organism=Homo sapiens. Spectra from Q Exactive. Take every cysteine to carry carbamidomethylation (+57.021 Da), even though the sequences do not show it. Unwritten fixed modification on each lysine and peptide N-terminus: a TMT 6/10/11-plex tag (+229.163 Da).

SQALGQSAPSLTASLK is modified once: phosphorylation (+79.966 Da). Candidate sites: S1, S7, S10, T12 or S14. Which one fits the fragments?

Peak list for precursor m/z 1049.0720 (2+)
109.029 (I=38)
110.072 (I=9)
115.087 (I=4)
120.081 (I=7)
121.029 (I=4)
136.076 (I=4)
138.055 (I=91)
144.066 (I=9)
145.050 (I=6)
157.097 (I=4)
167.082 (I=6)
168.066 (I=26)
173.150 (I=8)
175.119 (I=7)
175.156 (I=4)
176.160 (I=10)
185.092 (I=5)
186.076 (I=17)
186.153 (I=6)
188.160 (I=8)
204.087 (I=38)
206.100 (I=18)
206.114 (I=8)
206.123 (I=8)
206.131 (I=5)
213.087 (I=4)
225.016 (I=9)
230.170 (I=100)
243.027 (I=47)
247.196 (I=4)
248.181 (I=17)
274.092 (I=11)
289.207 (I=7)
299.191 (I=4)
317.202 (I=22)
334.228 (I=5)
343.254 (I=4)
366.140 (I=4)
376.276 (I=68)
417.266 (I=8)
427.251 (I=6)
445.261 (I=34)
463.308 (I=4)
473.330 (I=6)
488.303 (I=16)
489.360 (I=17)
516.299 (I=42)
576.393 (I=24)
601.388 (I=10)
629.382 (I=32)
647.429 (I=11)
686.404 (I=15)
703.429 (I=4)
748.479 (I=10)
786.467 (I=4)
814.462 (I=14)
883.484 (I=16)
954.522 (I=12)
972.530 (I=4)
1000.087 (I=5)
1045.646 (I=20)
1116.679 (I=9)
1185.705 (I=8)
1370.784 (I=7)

Judged by y(8) at 1045.646 and y(9) at 1116.679, the fit is to S7 and not to S10. Compatible with y(5) at 748.479, y(8) at 1045.646 and y(9) at 1116.679: S7. Not compatible: T12. ion(s): b(2) at 445.261, b(3) at 516.299 and b(4) at 629.382 | fits: S7 | does not fit: S1. The location is S7: SQALGQS[Phospho]APSLTASLK.

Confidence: high
Marked peaks: 157.097 internal PS-CO, 167.082 internal PS-H2O, 185.092 internal PS, 230.170 intact tag, 289.207 a(1), 317.202 b(1), 376.276 y(1), 417.266 a(2), 427.251 b(2)-H2O, 445.261 b(2), 488.303 a(3), 489.360 y(2), 516.299 b(3), 576.393 y(3), 601.388 a(4), 629.382 b(4), 647.429 y(4), 686.404 b(5), 748.479 y(5), 786.467 a(6), 814.462 b(6), 883.484 b(7)-H3PO4, 954.522 b(8)-H3PO4, 1000.087 parent-H3PO4(2+), 1045.646 y(8), 1116.679 y(9), 1185.705 y(10)-H3PO4, 1370.784 y(12)-H3PO4